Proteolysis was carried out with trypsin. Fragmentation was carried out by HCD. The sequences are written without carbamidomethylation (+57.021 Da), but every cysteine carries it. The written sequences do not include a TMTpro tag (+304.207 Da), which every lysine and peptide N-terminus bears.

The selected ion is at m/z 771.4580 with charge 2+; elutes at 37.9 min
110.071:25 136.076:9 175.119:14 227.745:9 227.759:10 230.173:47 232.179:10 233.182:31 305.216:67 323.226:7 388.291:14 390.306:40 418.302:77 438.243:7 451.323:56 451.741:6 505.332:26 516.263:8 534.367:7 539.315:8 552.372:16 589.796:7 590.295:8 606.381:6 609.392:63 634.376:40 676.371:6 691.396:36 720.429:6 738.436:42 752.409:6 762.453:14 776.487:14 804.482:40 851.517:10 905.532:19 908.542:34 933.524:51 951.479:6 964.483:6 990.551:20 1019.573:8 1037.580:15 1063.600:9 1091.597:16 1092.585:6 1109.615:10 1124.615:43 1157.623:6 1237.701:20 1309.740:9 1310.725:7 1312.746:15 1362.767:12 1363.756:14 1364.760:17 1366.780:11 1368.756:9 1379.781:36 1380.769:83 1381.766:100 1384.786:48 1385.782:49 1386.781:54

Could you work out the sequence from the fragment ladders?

Taking the precursor at m/z 771.4580 with its charge of 2+, we get a neutral mass of 1540.901 Da.

y ladder, read from the C-terminal end, beginning with water plus a proton (19.018):
y1 451.323: +432.305 = K(+304.21)
y2 552.372: +101.049 = T
y3 609.392: +57.020 = G
y4 738.436: +129.044 = E
y5 851.517: +113.081 = L/I
y6 908.542: +57.025 = G
y7 1037.580: +129.038 = E
y8 1124.615: +87.035 = S
Beyond the last y ion, up to the whole peptide (MH+): 417.29 = L/I with the terminal +304.21

b ions in order from the N-terminus, measured from a proton (1.007):
b1 418.302: +417.295 = L/I with the terminal +304.21
b2 505.332: +87.030 = S
b3 634.376: +129.044 = E
b4 691.396: +57.020 = G
b5 804.482: +113.086 = L/I
b6 933.524: +129.042 = E
b7 990.551: +57.027 = G
b8 1091.597: +101.046 = T
The gap from the last b ion to the whole peptide (MH+, less water) is 432.30, which corresponds to K(+304.21)

The peptide LSEGLEGTK is the match, with a theoretical mass of 1540.896 Da. Caveat: nothing in these steps tells L from I.

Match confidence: very high, 99%
Annotation: 451.32 is y1 | 552.37 is y2 | 609.39 is y3 | 738.44 is y4 | 851.52 is y5 | 908.54 is y6 | 1037.58 is y7 | 1124.62 is y8 | 418.30 is b1 | 505.33 is b2 | 634.38 is b3 | 691.40 is b4 | 804.48 is b5 | 933.52 is b6 | 990.55 is b7 | 1091.60 is b8 | 720.43 is y4-H2O | 1019.57 is y7-H2O | 390.31 is a1 | 606.38 is a3 | 776.49 is a5 | 905.53 is a6 | 1063.60 is a8 | 762.45 is prec-H2O++ | 305.22 is cleaved tag